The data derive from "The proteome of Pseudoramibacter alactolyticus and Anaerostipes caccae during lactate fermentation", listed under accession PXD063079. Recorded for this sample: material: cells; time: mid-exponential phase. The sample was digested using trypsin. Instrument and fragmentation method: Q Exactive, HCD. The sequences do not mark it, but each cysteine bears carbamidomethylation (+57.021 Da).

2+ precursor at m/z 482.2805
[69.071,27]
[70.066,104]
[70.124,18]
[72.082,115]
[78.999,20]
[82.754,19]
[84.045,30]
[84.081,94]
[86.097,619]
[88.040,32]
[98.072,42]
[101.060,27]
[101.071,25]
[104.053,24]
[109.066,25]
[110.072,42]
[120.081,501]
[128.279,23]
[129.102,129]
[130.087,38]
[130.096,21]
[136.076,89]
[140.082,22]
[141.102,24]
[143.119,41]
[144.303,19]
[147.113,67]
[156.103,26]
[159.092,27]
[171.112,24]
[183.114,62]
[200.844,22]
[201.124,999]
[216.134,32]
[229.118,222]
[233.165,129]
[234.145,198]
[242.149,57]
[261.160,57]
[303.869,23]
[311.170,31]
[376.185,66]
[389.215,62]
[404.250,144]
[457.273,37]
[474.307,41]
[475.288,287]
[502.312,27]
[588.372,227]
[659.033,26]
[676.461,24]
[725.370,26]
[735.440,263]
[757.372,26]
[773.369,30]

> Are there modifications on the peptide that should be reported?
No, nothing to report.

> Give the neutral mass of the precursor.
962.546 Da. Working: subtract the proton mass 1.00728 from the m/z, then multiply by 2.

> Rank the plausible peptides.
DLFLAGLSK (almost certain)

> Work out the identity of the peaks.
201.12 = a2 | 86.10 = Imm-L/I | 120.08 = Imm-F | 475.29 = y5 | 735.44 = y7 | 588.37 = y6 | 229.12 = b2 | 234.15 = y2 | 404.25 = y4 | 233.17 = int(LF-CO) | 129.10 = y1-H2O | 84.08 = Imm-K-NH3 | 147.11 = y1 | 376.19 = b3 | 261.16 = int(LF) | 242.15 = int(LAG) | 143.12 = int(GL-CO) | 130.09 = y1-NH3 | 457.27 = y5-H2O | 88.04 = a1 | 216.13 = y2-H2O | 171.11 = int(GL)

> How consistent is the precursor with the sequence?
The m/z calculates to 482.2791, so the error is +2.9 ppm.

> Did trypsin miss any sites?
None.

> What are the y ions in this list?
y1, y2, y4, y5, y6 and y7.

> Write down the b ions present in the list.
b2 and b3.